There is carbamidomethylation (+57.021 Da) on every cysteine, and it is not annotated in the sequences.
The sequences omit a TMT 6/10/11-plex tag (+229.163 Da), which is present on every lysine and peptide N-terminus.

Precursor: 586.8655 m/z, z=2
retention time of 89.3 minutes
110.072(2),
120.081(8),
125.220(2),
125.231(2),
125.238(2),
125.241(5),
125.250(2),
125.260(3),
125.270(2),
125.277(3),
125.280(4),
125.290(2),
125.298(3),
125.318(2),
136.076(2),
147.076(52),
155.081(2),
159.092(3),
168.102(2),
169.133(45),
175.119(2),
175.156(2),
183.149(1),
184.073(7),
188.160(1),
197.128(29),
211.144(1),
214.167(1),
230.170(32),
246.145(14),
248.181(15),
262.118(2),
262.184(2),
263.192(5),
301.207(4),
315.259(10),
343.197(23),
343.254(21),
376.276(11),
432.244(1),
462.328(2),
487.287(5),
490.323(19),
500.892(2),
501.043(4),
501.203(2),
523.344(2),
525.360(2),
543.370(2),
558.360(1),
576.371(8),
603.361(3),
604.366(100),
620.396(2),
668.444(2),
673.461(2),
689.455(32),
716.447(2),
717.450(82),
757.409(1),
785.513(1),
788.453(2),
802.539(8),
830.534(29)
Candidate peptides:
- IFNLLPVQ, 0.99
Calculated mass: 1171.7168 Da
Mass error: -0.3 ppm
Bonds covered: 7 of 7
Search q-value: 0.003
Protein match: Alpha-2-macroglobulin-like (LOC115560909, A0A8C5BZ34)
Residues: 630-637
Taxon: Gadus morhua
Observed mass: 1171.716 Da
Peptide ends: one end was not made by the enzyme
What each peak is:
mz,ion
604.366,b3
717.450,b4
147.076,y1
169.133,int. PV-CO
689.455,a4
230.170,tag ion
197.128,int. PV
830.534,b5
343.197,y3
343.254,b1
490.323,b2
246.145,y2
315.259,a1
576.371,a3
120.081,imm F
802.539,a5
462.328,a2
262.118,int. FN
183.149,int. LP-CO
211.144,int. LP

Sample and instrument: Derived from Gadus morhua. Conditions of this sample: material: liver. The protein sample was treated with trypsin for digestion. For these measurements the instrument was Q Exactive and fragmentation was done by HCD.